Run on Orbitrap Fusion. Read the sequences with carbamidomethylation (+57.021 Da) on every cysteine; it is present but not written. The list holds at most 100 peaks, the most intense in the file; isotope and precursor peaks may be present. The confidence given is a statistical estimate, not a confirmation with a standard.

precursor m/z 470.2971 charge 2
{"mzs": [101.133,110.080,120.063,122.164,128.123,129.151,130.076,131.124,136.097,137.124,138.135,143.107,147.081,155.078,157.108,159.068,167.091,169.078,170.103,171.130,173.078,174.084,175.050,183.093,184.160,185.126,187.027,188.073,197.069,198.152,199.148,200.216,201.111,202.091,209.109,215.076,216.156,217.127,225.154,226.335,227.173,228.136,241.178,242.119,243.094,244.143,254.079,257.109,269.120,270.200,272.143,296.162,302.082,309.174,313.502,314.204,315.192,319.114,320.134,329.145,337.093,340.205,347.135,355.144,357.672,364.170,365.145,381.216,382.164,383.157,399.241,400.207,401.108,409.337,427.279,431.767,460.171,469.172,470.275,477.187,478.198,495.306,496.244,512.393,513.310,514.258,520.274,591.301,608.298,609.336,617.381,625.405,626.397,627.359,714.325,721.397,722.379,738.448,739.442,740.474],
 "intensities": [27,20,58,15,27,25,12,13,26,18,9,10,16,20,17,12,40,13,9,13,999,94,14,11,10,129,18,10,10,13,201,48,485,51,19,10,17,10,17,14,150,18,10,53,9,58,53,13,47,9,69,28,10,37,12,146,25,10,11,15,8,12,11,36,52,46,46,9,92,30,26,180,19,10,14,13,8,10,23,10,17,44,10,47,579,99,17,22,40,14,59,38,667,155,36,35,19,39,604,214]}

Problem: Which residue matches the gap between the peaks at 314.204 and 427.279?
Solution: The two peaks differ by 113.075; this matches leucine or isoleucine (L/I), residue mass 113.084.

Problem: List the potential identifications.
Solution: SLLLIQSR(+10)
P(correct): 99%

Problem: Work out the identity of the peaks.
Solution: y1 at 185.13 | b3 at 314.20 | y3 at 400.21 | b4 at 427.28 | y4-H2O at 495.31 | y4 at 513.31 | y5-NH3 at 609.34 | y5 at 626.40 | b7-NH3 at 738.45 | y6 at 739.44